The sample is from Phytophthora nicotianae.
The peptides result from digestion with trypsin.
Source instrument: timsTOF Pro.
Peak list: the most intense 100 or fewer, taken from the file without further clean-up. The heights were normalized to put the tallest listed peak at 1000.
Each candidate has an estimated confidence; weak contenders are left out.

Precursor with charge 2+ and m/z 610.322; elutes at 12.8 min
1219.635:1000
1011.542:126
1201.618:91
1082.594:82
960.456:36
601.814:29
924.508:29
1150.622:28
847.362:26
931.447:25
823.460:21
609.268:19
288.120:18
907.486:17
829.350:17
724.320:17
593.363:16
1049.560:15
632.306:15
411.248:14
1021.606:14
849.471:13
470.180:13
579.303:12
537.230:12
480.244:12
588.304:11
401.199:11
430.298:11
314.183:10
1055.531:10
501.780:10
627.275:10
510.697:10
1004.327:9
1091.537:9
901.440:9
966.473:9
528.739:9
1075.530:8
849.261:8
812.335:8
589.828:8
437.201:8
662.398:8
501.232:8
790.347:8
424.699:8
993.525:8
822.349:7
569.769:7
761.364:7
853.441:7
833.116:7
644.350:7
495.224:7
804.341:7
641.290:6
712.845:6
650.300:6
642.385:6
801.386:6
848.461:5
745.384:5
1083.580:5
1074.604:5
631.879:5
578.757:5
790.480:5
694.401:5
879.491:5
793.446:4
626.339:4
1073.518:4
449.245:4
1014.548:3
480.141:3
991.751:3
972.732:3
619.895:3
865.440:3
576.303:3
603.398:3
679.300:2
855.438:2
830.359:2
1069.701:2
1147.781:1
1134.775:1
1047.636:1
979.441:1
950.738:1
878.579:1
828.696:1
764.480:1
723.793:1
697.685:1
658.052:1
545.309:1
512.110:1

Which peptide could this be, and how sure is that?
HASTTEYGLLK
Posterior probability: 99%

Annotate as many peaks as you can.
{"430.298": "y4", "593.363": "y5", "823.460": "y7", "924.508": "y8", "1011.542": "y9", "1082.594": "y10", "627.275": "b6", "790.347": "b7", "847.362": "b8", "960.456": "b9", "1073.518": "b10", "907.486": "y8-NH3", "993.525": "y9-H2O", "829.350": "b8-H2O", "1055.531": "b10-H2O", "601.814": "precursor-NH3^2+", "1219.635": "precursor", "830.359": "b8-H2O 13C"}

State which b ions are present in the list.
b6, b7, b8, b9 and b10.